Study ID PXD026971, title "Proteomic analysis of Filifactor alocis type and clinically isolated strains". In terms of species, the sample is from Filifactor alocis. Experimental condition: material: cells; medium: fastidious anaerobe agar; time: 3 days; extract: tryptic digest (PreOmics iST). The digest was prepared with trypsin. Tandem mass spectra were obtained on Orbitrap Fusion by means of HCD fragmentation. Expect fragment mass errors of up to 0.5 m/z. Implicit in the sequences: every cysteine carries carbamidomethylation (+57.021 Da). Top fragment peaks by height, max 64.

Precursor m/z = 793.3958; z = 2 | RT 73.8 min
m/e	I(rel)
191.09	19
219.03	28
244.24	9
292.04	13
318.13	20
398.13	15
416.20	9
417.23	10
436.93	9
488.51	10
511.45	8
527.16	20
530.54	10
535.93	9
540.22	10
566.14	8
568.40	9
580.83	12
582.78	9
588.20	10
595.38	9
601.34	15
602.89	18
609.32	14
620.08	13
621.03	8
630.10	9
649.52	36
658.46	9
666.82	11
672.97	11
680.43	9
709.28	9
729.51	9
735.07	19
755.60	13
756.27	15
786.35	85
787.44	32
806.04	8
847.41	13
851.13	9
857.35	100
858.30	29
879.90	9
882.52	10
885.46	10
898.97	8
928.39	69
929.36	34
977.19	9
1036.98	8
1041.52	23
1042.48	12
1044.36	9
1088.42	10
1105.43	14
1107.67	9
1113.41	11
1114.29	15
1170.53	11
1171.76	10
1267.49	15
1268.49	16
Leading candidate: ENGDELAAGVNELVR (near certain)
PTMs: none | Formula: C65H108N20O26 | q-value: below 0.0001 | Organism: Filifactor alocis
Explained peaks:
786.35,y7
857.35,y8
928.39,y9
1041.52,y10
1170.53,y11
244.24,b2
416.20,b4
398.13,b4-H2O
527.16,b5-H2O
630.10,y5 or a6
787.44,y7 isotope
858.30,y8 isotope
929.36,y9 isotope
1042.48,y10 isotope